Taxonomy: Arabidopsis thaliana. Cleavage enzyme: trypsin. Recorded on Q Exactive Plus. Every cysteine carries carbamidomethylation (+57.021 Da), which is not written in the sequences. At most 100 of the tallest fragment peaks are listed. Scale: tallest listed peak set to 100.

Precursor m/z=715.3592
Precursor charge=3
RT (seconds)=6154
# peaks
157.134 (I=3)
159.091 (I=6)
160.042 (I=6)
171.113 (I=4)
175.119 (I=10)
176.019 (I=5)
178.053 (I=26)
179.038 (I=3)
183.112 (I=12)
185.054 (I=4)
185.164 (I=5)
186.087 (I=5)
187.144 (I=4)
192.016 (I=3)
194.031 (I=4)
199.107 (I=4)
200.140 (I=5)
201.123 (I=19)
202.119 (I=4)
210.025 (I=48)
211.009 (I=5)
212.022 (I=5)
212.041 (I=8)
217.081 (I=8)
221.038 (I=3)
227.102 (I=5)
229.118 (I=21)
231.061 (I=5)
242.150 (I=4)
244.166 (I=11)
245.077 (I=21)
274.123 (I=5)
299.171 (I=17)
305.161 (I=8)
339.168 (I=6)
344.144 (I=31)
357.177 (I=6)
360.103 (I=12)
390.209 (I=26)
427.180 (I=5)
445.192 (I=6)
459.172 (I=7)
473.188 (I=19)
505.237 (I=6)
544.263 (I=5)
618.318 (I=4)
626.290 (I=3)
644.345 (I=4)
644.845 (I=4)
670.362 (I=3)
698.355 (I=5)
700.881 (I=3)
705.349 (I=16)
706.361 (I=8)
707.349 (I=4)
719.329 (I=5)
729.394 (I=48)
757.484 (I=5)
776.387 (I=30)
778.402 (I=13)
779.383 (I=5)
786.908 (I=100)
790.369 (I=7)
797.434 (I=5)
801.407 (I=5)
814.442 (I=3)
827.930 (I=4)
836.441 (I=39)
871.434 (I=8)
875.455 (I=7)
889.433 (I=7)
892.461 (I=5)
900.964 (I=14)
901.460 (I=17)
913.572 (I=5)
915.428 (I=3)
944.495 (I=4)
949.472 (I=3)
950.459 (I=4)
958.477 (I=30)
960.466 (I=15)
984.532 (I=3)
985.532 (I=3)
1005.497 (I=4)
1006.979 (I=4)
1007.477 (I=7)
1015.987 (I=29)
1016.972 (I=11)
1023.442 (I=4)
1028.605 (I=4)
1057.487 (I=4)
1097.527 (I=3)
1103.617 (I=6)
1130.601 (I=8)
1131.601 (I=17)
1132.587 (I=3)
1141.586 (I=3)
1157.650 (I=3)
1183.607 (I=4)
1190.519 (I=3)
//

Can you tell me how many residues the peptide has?
It contains 19 residues.

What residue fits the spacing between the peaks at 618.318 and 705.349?
Delta = 87.031; match: serine (S) (residue mass 87.032).

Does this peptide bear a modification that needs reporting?
Yes. Modification(s): deamidation on N6.

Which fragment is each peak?
171.113 int GL
175.119 y1
201.123 a2
217.081 int DE-28
229.118 b2
231.061 int DD
245.077 int DE
299.171 int QVA
344.144 b3
360.103 int DDE
390.209 y3
445.192 a4
459.172 int DDEV
473.188 b4
505.237 y4
618.318 y5
644.345 y11^2
644.845 y11^2 iso1
700.881 y12^2
705.349 y6
729.394 y13^2
776.387 y7
778.402 y14-17^2
786.908 y14^2
827.930 y15-17^2
836.441 y15^2
875.455 y8
900.964 y16^2
901.460 y16^2 iso1
949.472 y17-18^2
958.477 y17^2
1006.979 y18-18^2
1007.477 y18-17^2
1015.987 y18^2

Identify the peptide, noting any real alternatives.
LDDEVN(deam)GLRQQVASLDSQR 99%

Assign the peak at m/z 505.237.
Ion: y4. m/z: 505.237. Corresponds to the last 4 residues (DSQR), charge 1+.

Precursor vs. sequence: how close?
Referenced to the computed m/z of 715.3575, the error is +2.4 ppm.

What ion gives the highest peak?
The peak at m/z 786.908 belongs to y14^2, i.e. the last 14 residues (NGLRQQVASLDSQR), charge 2+.